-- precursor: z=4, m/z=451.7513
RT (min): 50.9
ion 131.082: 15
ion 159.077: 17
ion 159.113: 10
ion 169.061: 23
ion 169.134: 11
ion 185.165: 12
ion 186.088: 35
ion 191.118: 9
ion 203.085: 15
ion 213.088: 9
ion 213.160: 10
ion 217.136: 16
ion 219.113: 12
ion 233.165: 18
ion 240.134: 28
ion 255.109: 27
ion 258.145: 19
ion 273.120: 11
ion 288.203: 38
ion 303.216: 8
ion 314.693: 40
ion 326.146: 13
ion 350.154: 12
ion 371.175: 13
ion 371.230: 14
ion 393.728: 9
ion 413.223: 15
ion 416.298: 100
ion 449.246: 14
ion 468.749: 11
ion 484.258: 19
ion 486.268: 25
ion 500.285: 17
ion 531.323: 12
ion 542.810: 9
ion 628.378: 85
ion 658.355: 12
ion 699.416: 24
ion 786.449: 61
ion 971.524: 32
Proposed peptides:
* ASVIMAFIGQSAPDIRK | 0.99
Chemical formula: C80H134N22O23S | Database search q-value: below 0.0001 | Taxon: Mus musculus | Measured neutral mass: 1802.976 Da
Explained peaks: 131.082 = a2, 159.077 = b2, 185.165 = internal VI-CO, 186.088 = internal GQ, 191.118 = internal AF-CO, 203.085 = internal MA, 213.088 = internal PD, 213.160 = internal VI, 219.113 = internal AF, 240.134 = b3-H2O, 255.109 = internal GQS-H2O, 258.145 = b3, 273.120 = internal GQS, 303.216 = y2, 314.693 = y5^2, 350.154 = internal MAF, 371.230 = b4, 393.728 = y7^2, 416.298 = y3, 449.246 = y8-NH3^2, 484.258 = b5-H2O, 486.268 = y9^2, 531.323 = y4, 542.810 = y10^2, 628.378 = y5, 699.416 = y6, 786.449 = y7, 971.524 = y9

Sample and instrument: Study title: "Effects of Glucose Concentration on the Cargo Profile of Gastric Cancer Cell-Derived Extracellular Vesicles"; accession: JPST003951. This sample is of Mus musculus origin. EVs isolated from conditioned media of GAN-KP cells; proteins analysed by LC-MS/MS on a Q Exactive and searched against SwissProt Mus musculus. Experimental condition: strain: GAN-KP gastric cancer cells; material: extracellular vesicles from conditioned medium. The digest was prepared with trypsin. The instrument used was Q Exactive.